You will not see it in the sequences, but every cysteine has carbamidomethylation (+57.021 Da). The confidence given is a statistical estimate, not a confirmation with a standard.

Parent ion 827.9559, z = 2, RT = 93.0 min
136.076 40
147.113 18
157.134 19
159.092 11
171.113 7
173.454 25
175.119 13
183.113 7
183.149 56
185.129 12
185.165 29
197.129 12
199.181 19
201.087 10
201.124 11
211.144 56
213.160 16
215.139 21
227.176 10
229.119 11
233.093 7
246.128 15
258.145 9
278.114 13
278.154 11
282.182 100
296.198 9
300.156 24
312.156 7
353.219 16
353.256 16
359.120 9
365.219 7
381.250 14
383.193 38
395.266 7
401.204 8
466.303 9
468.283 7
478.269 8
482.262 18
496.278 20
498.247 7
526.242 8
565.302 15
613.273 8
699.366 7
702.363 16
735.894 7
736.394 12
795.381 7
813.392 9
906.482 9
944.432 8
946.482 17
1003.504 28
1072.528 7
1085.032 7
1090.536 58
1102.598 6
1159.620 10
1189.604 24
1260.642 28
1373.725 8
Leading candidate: ALPLAVSGPFHSSLMK - medium, 70%; AIPLAVSGPFHSSLMK - very low, 25%
Annotated peaks (first sequence):
- y1+, 147.113
- a2+, 157.134
- b2+, 185.129
- int AVS, 258.145
- y2+, 278.154
- b3+, 282.182
- int PLAV, 381.250
- b4+, 395.266
- b5+, 466.303
- int PLAVS, 468.283
- y4+, 478.269
- y5+, 565.302
- y6+, 702.363
- y14++, 735.894
- y14++ 13C, 736.394
- y8+, 946.482
- y9+, 1003.504
- y10-H2O+, 1072.528
- y10+, 1090.536
- b12-H2O+, 1159.620
- y11+, 1189.604
- y12+, 1260.642
- y13+, 1373.725

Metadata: Species sampled: Fusobacterium nucleatum subsp. nucleatum ATCC 23726. The study maps transcript 5' and 3' ends in Fusobacterium nucleatum and characterises FoxJ, a sigma E-dependent small RNA. Proteomics compared cells overexpressing FoxJ from a plasmid with empty-plasmid controls, by analysis of an excised SDS gel band and by label-free total proteome analysis. Sample conditions: strain: ATCC 23726; material: cells; genome: NZ_CP028109.1. Protease used: trypsin. Fragmentation by HCD; spectra measured on Orbitrap Fusion.